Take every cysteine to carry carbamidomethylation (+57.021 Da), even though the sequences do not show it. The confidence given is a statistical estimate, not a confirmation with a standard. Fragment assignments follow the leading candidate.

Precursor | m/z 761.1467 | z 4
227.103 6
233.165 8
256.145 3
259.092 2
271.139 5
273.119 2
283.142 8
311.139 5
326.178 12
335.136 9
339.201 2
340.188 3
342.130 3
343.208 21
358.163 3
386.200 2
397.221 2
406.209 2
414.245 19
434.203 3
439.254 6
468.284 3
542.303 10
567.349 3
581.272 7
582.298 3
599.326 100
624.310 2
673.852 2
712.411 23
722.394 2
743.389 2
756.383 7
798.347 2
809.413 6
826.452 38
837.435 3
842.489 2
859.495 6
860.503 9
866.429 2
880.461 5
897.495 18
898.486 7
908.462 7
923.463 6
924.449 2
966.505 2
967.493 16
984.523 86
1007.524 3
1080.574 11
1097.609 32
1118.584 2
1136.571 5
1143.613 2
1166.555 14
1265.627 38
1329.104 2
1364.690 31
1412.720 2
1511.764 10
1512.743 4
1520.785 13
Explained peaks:
  343.208 y3 +PAR
  414.245 y4 +A
  542.303 y5 +Q
  599.326 y6 +G
  712.411 y7 +L
  826.452 y8 +N
  897.495 y9 +A
  984.523 y10 +S
  1097.609 y11 +L
  439.254 b4
  567.349 b5 +K
  397.221 b7^2 +PE
  908.462 b8 +D
  1136.571 b10 +VE
  1265.627 b11 +E
  1364.690 b12 +V
  1511.764 b13 +F
  756.383 b13^2
  866.429 b15^2 +YG
  326.178 y3-NH3
  582.298 y6-NH3
  880.461 y9-NH3
  966.505 y10-H2O
  967.493 y10-NH3
  1080.574 y11-NH3
  1118.584 b10-H2O
  624.310 b11-H2O^2
  673.852 b12-H2O^2
  227.103 int(PE)
  259.092 int(EE)
  271.139 int(GNV)
  273.119 int(SAN)
  283.142 int(FY-CO)
  311.139 int(FY)
  335.136 int(YGN)
  340.188 int(PEI)
  342.130 int(PED)
  358.163 int(VEE)
  386.200 int(LSAN)
  434.203 int(YGNV)
  468.284 int(PEIK)
Top candidate: VPEIKPEDVEEVFYGNVLSANLGQAPAR [99%]
Formula: C136H213N35O44
Matched intensity: 84%
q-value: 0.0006
Precursor neutral mass: 3040.558 Da

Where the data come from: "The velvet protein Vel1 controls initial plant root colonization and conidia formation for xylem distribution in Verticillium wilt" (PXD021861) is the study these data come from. The sample is from Verticillium dahliae JR2. Protease used: trypsin. Data were collected on Q Exactive HF. Multiply charged fragments may be listed at their singly charged m/z, since the data were charge-deconvoluted.